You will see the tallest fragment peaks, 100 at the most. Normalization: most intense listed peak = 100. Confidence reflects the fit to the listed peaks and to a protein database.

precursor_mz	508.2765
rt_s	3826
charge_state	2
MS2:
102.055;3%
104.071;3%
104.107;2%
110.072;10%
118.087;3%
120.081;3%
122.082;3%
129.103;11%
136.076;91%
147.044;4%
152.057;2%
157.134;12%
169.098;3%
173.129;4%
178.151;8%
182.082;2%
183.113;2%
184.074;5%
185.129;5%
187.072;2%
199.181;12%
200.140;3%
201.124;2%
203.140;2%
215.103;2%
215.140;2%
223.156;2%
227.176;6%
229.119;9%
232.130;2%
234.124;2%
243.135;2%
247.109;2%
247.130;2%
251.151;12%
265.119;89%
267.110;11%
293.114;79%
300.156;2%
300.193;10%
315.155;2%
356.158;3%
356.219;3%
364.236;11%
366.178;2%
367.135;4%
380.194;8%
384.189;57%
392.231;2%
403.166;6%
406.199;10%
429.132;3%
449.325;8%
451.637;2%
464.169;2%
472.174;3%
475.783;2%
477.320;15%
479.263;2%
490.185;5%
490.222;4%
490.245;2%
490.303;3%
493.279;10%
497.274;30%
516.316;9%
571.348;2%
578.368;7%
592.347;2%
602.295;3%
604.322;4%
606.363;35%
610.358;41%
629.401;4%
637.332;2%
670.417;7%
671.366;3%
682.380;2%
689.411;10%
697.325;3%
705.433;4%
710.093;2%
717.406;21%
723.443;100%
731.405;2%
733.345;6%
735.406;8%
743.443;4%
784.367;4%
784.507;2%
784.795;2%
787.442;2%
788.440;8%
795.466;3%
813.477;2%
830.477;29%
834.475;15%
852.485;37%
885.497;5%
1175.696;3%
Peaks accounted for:
102.055,imm(E)
110.072,imm(H)
118.087,y1+
136.076,imm(Y)
199.181,internal-IL-CO
215.140,internal-EI-CO
223.156,internal-LH-CO
227.176,internal-IL
229.119,y2-H2O+
243.135,internal-EI
247.130,y2+
251.151,internal-LH
265.119,a2+
267.110,internal-HE
293.114,b2+
356.219,internal-EIL
364.236,internal-LLH
366.178,y3-H2O+
380.194,internal-LHE
384.189,y3+
406.199,b3+
477.320,internal-ILLH
479.263,y4-H2O+
493.279,internal-LLHE
497.274,y4+
592.347,y5-H2O+
610.358,y5+
705.433,y6-H2O+
723.443,y6+
834.475,y7-H2O+
852.485,y7+
Best match: YEILLHEV
Posterior probability: 98%
Monoisotopic mass: 1014.5386 Da
Explained intensity: 67%
Bond coverage: 7 of 7
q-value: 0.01
Protein: Krev interaction trapped protein 1 (KRIT1, O00522)
Position in protein: 33-40
Precursor neutral mass: 1014.538 Da
Residues whose order the peaks leave open: none

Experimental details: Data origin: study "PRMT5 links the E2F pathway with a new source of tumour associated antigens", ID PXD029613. Origin (species): Homo sapiens. The peptides were not produced by a protease digestion step. The instrument in this experiment was Orbitrap Fusion Lumos.